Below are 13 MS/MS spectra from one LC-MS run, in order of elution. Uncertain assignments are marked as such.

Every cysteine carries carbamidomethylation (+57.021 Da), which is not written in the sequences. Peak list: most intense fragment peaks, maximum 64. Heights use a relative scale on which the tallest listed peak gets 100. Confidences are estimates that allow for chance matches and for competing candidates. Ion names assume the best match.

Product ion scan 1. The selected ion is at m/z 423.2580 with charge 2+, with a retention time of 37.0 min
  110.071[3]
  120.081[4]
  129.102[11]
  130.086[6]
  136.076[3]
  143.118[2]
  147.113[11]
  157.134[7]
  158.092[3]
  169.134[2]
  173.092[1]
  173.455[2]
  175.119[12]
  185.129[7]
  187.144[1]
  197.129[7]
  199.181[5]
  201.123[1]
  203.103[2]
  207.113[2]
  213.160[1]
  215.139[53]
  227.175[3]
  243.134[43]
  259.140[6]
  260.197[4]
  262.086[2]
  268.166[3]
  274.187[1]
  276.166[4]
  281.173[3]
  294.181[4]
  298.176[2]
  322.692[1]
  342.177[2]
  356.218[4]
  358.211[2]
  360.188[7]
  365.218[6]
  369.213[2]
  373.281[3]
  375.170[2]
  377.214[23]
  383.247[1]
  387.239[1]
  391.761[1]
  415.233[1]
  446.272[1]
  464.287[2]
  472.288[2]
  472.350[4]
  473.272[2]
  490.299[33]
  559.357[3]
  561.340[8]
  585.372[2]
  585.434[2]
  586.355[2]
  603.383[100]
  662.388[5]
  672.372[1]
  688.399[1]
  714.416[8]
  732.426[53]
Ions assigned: y1 +R = 175.119; y2 +T = 276.166; y3 +T = 377.214; y4 +L = 490.299; y5 +L = 603.383; y6 +E = 732.426; b2 +IE = 243.134; b3 +L = 356.218; y1-NH3 = 158.092; y2-NH3 = 259.140; y3-NH3 = 360.188; y4-H2O = 472.288; y4-NH3 = 473.272; y5-H2O = 585.372; y5-NH3 = 586.355; y6-H2O = 714.416; a2 = 215.139; LL-CO internal = 199.181; TT internal = 203.103; LL internal = 227.175
Best match: IELLTTR, 0.98
Bond coverage: 6 of 6
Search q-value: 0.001
Neutral mass: 844.501 Da

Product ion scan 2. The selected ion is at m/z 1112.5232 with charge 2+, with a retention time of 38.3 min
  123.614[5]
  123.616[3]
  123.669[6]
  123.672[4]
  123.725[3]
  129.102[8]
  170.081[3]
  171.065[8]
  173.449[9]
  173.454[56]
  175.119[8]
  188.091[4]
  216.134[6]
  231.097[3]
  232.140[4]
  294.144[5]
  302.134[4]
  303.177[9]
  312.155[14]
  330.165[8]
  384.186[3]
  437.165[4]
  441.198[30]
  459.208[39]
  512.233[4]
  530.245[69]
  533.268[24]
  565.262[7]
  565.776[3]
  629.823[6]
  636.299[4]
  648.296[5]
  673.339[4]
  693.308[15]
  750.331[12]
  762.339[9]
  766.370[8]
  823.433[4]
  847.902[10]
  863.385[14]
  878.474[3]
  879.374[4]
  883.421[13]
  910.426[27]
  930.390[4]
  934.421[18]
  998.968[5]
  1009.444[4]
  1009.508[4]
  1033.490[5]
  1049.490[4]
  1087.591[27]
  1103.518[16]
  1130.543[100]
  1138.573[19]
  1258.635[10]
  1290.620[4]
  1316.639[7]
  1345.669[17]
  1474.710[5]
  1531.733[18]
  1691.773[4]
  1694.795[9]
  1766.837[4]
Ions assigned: none made
Best match: no peptide assigned
Neutral mass: 2223.032 Da

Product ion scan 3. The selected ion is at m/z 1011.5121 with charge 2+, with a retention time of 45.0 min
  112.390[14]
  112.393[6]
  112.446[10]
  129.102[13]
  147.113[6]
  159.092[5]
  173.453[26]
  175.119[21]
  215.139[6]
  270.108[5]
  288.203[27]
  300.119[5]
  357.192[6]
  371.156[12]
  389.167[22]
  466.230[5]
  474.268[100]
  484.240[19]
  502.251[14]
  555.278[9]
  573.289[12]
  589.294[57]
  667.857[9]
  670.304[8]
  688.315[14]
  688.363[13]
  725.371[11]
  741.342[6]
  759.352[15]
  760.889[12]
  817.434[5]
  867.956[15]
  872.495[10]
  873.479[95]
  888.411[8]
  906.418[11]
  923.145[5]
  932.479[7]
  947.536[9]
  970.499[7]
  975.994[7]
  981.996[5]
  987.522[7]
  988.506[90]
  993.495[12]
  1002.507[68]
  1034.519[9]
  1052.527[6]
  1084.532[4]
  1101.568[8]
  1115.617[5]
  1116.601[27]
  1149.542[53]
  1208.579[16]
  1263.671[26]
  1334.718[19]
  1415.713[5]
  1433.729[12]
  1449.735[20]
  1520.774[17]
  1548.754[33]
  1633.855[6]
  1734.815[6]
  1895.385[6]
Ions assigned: none made
Best match: none found
Neutral mass: 2021.010 Da

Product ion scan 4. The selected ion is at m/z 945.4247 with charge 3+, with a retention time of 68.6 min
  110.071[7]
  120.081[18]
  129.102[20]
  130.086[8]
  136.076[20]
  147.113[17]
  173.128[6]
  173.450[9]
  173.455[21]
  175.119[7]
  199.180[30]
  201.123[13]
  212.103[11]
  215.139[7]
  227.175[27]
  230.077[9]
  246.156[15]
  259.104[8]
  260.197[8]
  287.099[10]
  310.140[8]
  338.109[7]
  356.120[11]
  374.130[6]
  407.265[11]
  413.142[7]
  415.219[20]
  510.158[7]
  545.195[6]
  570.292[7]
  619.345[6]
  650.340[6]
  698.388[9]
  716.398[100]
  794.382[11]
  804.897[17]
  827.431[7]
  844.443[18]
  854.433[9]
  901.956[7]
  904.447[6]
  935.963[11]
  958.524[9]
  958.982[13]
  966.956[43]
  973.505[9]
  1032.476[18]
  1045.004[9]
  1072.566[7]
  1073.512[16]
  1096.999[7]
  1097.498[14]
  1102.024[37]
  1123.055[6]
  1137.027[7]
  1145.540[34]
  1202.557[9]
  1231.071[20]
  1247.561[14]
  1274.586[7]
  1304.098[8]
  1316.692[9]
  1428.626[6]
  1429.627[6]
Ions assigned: none made
Best match: no reliable match
Neutral mass: 2833.252 Da

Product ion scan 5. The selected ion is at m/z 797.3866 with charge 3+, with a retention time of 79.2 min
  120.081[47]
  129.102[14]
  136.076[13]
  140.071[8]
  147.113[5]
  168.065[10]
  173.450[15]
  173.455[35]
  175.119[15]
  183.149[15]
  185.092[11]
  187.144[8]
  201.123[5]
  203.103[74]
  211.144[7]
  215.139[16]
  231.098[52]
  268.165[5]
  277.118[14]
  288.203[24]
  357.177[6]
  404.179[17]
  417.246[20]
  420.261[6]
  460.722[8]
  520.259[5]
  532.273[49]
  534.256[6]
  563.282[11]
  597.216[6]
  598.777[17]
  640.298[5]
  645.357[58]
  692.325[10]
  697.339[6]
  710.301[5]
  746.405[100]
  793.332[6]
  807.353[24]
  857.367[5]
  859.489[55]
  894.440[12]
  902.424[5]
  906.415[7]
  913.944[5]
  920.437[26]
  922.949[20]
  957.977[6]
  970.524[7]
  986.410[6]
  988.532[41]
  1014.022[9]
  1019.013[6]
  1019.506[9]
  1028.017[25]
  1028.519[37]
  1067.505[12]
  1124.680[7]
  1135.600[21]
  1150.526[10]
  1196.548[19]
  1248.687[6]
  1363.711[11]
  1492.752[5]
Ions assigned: y1 +R = 175.119; y10 = 1150.526; y15²⁺ = 902.424; b2 +SL = 201.123; imm(Y) = 136.076
Best match: SLSLDAYAQYKTMEEGGGKWR, 0.35
Neutral mass: 2389.138 Da

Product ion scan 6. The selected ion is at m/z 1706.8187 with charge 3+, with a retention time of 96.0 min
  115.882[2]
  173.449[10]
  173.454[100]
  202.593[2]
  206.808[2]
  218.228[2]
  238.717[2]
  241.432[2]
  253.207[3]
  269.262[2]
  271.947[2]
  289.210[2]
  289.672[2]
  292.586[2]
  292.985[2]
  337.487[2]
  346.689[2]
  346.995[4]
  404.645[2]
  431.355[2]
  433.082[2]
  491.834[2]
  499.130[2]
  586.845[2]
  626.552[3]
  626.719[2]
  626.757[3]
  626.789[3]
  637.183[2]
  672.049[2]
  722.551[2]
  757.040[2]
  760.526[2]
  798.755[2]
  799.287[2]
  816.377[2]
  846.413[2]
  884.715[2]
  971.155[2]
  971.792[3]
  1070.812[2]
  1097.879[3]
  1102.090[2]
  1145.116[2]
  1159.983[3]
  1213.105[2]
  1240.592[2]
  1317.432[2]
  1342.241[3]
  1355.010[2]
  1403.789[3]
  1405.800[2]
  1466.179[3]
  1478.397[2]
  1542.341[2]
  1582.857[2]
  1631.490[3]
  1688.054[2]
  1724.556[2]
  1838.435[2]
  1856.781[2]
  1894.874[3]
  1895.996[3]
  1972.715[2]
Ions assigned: none made
Best match: unassigned
Neutral mass: 5117.434 Da

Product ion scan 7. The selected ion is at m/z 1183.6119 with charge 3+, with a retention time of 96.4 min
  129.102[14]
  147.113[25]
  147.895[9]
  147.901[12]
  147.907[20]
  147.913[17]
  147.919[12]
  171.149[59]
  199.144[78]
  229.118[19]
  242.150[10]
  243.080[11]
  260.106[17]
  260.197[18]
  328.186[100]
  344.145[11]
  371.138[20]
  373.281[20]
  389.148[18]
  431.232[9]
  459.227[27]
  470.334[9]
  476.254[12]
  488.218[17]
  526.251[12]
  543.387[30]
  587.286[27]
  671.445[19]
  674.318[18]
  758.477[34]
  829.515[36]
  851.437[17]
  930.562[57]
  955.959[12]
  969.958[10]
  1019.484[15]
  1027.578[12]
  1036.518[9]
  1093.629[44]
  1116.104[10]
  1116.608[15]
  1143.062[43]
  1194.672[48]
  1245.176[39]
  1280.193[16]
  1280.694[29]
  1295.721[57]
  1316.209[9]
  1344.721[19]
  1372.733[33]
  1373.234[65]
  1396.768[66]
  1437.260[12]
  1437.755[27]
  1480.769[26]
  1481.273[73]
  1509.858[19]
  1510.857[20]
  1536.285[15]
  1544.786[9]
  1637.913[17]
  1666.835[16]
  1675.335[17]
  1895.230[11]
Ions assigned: none made
Best match: no confident match
Neutral mass: 3547.814 Da

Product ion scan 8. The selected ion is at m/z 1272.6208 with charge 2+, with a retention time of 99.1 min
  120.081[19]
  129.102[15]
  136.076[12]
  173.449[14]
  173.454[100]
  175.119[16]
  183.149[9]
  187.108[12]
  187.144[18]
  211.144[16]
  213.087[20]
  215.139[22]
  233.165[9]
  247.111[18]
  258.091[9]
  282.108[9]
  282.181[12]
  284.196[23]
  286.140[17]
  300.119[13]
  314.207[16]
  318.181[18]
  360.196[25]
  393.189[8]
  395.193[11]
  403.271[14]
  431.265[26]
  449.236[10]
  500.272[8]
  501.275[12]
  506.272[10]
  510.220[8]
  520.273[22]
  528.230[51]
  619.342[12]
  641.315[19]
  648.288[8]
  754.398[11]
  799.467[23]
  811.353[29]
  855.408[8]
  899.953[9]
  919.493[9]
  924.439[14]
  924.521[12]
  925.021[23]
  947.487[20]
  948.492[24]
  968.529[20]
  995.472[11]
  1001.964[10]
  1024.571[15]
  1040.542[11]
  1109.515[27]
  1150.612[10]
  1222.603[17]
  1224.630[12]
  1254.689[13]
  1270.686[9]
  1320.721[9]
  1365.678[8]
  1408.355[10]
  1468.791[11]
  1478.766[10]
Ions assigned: none made
Best match: unknown
Neutral mass: 2543.227 Da

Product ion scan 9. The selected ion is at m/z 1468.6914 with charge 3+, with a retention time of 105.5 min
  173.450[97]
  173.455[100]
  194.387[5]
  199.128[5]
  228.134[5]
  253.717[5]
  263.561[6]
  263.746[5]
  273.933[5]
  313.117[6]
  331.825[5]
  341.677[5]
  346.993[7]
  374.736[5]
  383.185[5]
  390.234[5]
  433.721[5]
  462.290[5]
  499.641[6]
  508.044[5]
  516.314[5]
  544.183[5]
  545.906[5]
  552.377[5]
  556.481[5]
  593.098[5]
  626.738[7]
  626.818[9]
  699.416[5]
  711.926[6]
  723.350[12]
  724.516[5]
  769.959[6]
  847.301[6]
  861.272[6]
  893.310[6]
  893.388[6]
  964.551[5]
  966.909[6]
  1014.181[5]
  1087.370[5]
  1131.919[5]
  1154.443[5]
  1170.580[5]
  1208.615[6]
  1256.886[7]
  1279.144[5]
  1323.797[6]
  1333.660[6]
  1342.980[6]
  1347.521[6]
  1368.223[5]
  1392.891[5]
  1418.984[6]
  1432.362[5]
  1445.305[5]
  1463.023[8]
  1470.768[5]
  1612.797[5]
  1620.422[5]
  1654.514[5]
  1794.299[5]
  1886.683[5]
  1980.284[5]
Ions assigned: none made
Best match: unidentified
Neutral mass: 4403.052 Da

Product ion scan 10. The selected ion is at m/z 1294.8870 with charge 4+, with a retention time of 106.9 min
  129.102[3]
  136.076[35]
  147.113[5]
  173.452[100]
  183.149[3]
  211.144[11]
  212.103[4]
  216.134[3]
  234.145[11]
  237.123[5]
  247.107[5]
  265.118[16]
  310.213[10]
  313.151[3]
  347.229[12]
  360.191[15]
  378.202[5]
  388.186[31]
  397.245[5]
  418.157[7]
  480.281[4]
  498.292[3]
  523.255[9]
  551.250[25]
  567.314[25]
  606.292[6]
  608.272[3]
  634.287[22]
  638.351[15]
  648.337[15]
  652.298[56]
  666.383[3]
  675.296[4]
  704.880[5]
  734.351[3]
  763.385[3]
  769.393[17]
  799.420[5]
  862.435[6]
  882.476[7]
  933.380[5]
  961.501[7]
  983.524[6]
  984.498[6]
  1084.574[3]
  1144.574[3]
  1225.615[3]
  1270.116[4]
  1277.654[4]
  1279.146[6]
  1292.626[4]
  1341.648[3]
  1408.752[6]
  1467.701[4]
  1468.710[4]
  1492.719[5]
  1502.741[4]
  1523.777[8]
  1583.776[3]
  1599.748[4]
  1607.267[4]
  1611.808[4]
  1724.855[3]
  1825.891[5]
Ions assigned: none made
Best match: not identified
Neutral mass: 5175.519 Da

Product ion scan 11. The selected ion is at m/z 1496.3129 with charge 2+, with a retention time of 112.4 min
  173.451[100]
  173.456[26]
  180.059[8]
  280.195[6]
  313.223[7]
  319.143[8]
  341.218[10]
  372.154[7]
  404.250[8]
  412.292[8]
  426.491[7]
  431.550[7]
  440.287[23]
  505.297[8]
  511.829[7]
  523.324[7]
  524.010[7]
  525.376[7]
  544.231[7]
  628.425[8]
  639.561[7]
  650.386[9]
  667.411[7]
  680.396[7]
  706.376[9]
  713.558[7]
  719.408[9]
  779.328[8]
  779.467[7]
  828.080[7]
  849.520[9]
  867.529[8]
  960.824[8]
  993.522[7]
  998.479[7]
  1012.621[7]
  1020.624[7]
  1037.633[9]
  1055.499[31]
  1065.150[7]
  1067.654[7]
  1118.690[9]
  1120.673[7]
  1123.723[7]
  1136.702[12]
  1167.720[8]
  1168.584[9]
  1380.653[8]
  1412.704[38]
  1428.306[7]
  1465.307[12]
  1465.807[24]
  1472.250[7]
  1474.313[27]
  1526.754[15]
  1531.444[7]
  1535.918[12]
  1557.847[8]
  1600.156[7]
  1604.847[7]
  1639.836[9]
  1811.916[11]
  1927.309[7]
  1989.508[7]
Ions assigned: none made
Best match: unassigned
Neutral mass: 2990.611 Da

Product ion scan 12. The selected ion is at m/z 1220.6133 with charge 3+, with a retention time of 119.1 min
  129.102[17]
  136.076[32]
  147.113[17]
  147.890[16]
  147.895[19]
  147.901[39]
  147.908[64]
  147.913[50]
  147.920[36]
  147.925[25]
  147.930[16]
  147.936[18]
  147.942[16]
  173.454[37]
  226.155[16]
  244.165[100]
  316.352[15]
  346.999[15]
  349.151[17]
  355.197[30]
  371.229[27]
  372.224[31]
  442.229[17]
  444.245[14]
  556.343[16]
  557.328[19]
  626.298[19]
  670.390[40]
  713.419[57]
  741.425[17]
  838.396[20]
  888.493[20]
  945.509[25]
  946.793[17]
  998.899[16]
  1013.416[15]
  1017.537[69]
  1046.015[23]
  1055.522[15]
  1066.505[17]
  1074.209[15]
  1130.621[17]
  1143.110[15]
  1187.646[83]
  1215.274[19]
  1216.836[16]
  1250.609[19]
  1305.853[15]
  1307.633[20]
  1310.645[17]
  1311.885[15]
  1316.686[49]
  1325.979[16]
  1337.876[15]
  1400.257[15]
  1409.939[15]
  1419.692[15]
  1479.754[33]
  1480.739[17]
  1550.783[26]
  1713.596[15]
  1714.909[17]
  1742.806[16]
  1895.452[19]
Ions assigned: none made
Best match: no reliable match
Neutral mass: 3658.818 Da

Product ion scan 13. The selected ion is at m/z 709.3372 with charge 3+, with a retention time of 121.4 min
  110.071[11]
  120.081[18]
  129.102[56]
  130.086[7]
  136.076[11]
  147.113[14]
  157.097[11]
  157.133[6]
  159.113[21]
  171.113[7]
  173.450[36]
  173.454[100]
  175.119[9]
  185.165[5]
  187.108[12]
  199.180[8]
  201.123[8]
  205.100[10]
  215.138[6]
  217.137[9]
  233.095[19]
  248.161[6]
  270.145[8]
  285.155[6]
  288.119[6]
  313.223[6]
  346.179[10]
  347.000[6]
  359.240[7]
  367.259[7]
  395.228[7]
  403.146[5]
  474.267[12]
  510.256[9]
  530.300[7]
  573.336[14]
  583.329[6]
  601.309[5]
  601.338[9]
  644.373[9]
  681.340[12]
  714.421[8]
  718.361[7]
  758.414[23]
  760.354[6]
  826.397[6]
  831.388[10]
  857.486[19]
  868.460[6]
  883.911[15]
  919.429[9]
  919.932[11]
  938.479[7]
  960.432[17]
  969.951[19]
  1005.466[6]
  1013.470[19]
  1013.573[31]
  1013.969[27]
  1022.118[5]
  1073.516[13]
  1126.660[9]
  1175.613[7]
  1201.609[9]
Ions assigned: none made
Best match: unknown
Neutral mass: 2124.990 Da
Part of the spectrum fits: VSTADTDAYKIEASYDFTK/3 at m/z 709.00, with y1 = 147.113; b2 = 187.108; y2 = 248.161; y3 = 395.228; y4 = 510.256; y6 = 760.354; y7 = 831.388; y8 = 960.432; y9 = 1073.516; y10 = 1201.609

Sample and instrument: Organisms in this study: Sulfurospirillum multivorans and Sulfurospirillum cavolei NBRC 109482. Recorded for this sample: material: cells; extract: crude extract, short SDS gel cleanup. The protein sample was treated with trypsin for digestion. Spectra from Orbitrap Fusion, fragmentation method HCD.